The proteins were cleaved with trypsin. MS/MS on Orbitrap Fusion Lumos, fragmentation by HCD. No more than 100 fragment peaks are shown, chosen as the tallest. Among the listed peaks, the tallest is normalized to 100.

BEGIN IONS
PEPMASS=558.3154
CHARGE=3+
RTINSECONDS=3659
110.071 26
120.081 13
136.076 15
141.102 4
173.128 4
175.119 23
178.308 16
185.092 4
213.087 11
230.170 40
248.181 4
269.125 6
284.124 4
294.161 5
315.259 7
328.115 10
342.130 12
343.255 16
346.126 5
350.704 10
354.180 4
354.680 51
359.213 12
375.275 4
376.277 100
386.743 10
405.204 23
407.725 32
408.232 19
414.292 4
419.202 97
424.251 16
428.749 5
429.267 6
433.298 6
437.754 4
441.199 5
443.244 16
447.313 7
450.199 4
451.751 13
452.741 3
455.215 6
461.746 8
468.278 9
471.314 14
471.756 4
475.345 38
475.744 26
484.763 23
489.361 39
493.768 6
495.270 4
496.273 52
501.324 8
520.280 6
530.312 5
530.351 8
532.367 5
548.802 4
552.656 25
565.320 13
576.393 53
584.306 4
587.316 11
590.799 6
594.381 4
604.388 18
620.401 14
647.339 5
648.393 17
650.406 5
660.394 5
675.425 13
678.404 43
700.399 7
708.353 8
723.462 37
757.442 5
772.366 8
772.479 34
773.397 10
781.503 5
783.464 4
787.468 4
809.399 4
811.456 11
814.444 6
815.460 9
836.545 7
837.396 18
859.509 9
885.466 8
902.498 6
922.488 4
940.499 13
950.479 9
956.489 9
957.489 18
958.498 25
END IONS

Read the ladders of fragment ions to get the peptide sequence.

A neutral mass of 1671.924 Da follows from the precursor at m/z 558.3154 with charge 3+.

From the C-terminus, the y series, with water plus one proton (19.018) as its origin:
y1 376.277: +357.259 = K(+229.16)
y2 475.345: +99.068 = V
y3 576.393: +101.048 = T
y4 723.462: +147.069 = F
y5 836.545: +113.083 = L/I
Difference between MH+ and the last y ion: 836.39 = unidentified residues

Starting from a proton (1.007), the b series reads from the N-terminus:
b1 359.213: +358.206 = E with the terminal +229.16
b2 496.273: +137.060 = H
b4 708.353: +212.080 = a gap, perhaps D + P
b5 837.396: +129.043 = E
b6 950.479: +113.083 = L/I

Sequence with mass gaps: [+229.1629]-EH[gap 212.080]ELFTVK[+229.1629]. L = Leu or Ile.

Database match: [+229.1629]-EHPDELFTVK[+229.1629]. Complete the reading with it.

Gap 212.080 -> PD (212.080)
The peptide's calculated mass is 1671.924 Da.

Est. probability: 0.99
Peaks accounted for: 110.071 -> H immonium; 120.081 -> F immonium; 230.170 -> intact tag; 342.130 -> int. PDE; 354.680 -> b4^2; 359.213 -> b1; 376.277 -> y1; 419.202 -> b5^2; 455.215 -> int. PDEL; 468.278 -> a2; 475.345 -> y2; 475.744 -> b6^2; 496.273 -> b2; 576.393 -> y3; 590.799 -> b8-18^2; 708.353 -> b4; 723.462 -> y4; 809.399 -> a5; 836.545 -> y5; 837.396 -> b5; 922.488 -> a6; 950.479 -> b6
Probably mixed in: [+229.1629]-FTSLHSPADIK[+229.1629]/3 at m/z 558.66, with 489.361 -> y2; 565.320 -> b3; 604.388 -> y3; 675.425 -> y4; 678.404 -> b4; 772.479 -> y5; 815.460 -> b5; 859.509 -> y6; 902.498 -> b6